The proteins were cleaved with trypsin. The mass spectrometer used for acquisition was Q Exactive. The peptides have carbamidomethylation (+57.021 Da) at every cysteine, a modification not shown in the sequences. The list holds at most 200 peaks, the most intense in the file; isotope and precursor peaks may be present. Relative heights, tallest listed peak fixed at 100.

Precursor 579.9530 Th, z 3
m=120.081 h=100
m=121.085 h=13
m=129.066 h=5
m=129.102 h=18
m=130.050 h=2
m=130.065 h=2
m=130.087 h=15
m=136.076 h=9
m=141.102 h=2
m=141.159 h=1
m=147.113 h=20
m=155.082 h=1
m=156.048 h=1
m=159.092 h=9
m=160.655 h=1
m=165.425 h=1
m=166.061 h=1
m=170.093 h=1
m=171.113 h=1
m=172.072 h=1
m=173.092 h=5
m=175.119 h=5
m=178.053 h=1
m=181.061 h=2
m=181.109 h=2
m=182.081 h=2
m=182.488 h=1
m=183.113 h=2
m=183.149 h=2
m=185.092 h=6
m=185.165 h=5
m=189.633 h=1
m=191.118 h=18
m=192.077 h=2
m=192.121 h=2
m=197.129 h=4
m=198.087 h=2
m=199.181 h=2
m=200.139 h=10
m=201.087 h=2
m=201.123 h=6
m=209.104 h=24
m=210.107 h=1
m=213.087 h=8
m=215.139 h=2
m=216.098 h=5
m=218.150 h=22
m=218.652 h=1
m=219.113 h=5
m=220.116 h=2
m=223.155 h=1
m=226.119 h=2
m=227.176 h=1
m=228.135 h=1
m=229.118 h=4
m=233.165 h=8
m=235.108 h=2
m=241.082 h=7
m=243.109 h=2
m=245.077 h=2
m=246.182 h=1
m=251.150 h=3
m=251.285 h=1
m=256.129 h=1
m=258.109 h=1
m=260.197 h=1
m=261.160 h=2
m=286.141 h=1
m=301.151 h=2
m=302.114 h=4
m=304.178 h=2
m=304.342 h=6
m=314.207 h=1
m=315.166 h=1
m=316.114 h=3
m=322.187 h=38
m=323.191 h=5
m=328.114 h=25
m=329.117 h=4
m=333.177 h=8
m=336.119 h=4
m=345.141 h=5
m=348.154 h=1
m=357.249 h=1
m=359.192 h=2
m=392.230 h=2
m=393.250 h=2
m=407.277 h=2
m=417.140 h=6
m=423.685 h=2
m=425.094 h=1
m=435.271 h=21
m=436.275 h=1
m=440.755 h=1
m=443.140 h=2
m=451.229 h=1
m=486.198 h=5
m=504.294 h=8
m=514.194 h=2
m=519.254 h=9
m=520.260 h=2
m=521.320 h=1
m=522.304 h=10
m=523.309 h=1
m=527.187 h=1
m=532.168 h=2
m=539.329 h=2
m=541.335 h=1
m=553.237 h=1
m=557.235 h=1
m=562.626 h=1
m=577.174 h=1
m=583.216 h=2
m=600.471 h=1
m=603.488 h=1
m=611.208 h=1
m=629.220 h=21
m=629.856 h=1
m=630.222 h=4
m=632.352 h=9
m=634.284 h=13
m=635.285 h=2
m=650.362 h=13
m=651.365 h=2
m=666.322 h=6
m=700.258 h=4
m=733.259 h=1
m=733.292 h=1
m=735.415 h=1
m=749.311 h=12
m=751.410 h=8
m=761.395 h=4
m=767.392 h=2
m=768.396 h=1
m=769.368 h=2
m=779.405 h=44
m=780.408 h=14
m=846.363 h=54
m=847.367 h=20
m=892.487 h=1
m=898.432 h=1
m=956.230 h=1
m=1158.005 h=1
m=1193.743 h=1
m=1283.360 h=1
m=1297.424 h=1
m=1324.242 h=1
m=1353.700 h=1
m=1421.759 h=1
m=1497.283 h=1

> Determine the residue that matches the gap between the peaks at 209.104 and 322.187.
It works out to 113.083, which fits leucine or isoleucine (L/I) (residue mass 113.084).

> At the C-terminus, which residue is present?
Residue: lysine (K).

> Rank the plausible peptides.
* AHLLSQEIPDDWDAK: 0.99

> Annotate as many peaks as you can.
129.102 is y1-H2O, 130.087 is y1-NH3, 147.113 is y1, 159.092 is imm(W), 181.109 is a2, 185.092 is internal PD-CO, 198.087 is internal SQ-H2O, 199.181 is internal LL-CO, 200.139 is y2-H2O, 201.123 is y2-NH3, 209.104 is b2, 210.107 is b2 iso1, 213.087 is internal PD, 216.098 is internal SQ, 218.150 is y2, 223.155 is internal HL-CO, 227.176 is internal LL, 251.150 is internal HL, 258.109 is internal QE, 302.114 is internal DW, 304.178 is b3-H2O, 314.207 is internal LLS, 315.166 is y3-H2O, 322.187 is b3, 323.191 is b3 iso1, 328.114 is internal PDD, 329.117 is internal PDD iso1, 333.177 is y3, 345.141 is internal SQE, 407.277 is a4, 417.140 is internal DDW, 423.685 is y7++, 435.271 is b4, 436.275 is b4 iso1, 504.294 is b5-H2O, 514.194 is internal PDDW, 519.254 is y4, 520.260 is y4 iso1, 522.304 is b5, 523.309 is b5 iso1, 532.168 is internal DDWD, 629.220 is internal PDDWD, 630.222 is internal PDDWD iso1, 632.352 is b6-H2O, 634.284 is y5, 635.285 is y5 iso1, 650.362 is b6, 651.365 is b6 iso1, 700.258 is internal PDDWDA, 749.311 is y6, 751.410 is a7, 761.395 is b7-H2O, 779.405 is b7, 780.408 is b7 iso1, 846.363 is y7, 847.367 is y7 iso1, 892.487 is b8

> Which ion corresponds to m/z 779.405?
m/z 779.405 is labelled b7, which refers to the first 7 residues (AHLLSQE), charge 1+.